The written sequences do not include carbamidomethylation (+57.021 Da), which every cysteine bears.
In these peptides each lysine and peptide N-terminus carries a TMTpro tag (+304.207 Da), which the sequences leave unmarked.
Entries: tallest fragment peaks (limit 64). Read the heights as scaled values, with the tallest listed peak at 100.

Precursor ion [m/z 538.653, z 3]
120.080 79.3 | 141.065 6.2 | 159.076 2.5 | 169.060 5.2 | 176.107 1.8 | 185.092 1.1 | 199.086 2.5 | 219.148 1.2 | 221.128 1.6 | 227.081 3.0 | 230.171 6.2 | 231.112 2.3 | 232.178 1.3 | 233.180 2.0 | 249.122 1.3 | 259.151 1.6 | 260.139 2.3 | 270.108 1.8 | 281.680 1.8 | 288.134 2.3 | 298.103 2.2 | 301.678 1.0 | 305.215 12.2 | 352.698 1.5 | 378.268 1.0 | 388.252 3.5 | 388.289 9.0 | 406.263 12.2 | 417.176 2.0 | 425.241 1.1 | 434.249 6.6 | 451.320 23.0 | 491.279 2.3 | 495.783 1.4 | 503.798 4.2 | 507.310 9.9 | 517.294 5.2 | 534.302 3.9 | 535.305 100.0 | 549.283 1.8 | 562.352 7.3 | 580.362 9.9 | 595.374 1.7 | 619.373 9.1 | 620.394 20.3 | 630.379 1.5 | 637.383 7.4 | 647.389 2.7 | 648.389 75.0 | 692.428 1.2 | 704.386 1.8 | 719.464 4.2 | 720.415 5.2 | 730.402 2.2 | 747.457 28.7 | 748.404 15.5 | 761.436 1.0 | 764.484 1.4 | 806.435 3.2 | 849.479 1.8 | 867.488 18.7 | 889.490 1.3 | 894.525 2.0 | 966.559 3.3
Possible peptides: unidentified

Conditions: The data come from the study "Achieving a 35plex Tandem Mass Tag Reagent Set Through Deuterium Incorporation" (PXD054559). Sample: Homo sapiens. Sample details: material: cells. Proteins were cut into peptides with trypsin. Peptides were fragmented with HCD.